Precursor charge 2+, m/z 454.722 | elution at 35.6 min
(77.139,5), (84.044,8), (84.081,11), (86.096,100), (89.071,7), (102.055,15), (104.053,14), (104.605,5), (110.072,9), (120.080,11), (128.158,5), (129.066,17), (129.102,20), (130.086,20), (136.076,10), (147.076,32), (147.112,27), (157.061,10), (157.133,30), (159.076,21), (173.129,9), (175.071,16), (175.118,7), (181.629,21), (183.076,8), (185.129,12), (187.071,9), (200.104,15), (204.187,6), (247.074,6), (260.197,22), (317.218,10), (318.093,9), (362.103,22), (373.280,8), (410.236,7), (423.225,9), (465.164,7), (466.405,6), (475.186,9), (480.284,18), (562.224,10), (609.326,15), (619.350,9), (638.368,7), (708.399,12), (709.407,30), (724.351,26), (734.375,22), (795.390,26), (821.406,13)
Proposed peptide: SSDDMLIK
Certainty: firm, 99%
Other candidates: none close
PTMs: none; Theoretical neutral mass: 907.4321 Da; Share of listed intensity explained: 46%; Bonds covered: 6 of 7
Marked peaks: K-NH3 immonium = 84.081 | L/I immonium = 86.096 | M immonium = 104.053 | y1-H2O = 129.102 | y1-NH3 = 130.086 | a2 = 147.076 | y1 = 147.112 | b2-H2O = 157.061 | b2 = 175.071 | y2 = 260.197 | int SDD = 318.093 | int DDM = 362.103 | y3 = 373.280 | int DDML = 475.186 | y5 = 619.350 | y6 = 734.375 | y7 = 821.406

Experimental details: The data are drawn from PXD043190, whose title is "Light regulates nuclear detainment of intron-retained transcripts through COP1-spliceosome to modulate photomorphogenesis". In terms of species, the sample is from Arabidopsis thaliana. Sample conditions: genotype: DCS2 overexpression (YFP tag); treatment: immunoprecipitation bait DCS2 (YFP tag). Proteins were proteolysed with trypsin. Acquisition: HCD on Orbitrap Fusion.